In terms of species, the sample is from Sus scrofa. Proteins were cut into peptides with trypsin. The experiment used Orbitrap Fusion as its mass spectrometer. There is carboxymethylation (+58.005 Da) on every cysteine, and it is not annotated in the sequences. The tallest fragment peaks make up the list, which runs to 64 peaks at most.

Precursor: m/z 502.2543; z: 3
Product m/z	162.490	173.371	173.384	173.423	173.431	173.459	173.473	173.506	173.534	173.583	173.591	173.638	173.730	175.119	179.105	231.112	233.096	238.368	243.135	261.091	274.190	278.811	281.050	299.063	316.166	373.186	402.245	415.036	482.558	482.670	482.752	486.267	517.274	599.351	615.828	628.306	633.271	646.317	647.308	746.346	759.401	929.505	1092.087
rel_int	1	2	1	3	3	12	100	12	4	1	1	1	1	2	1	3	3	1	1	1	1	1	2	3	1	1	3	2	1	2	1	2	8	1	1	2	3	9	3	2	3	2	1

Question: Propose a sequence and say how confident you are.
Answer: VCPFAGILEN[+0.9840]GAVR
How sure: very high, 99%

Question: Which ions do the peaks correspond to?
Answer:
175.119,y1
274.190,y2
402.245,y4
517.274,y5
646.317,y6
759.401,y7
929.505,y9
261.091,b2
633.271,b6
628.306,y6-18
233.096,a2

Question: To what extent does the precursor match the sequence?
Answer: The expected m/z is 502.2537, making the error +1.3 ppm.

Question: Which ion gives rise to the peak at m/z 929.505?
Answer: That peak, m/z 929.505, is y9: the last 9 residues (GILENGAVR), charge 1+.

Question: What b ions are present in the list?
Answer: b2 and b6.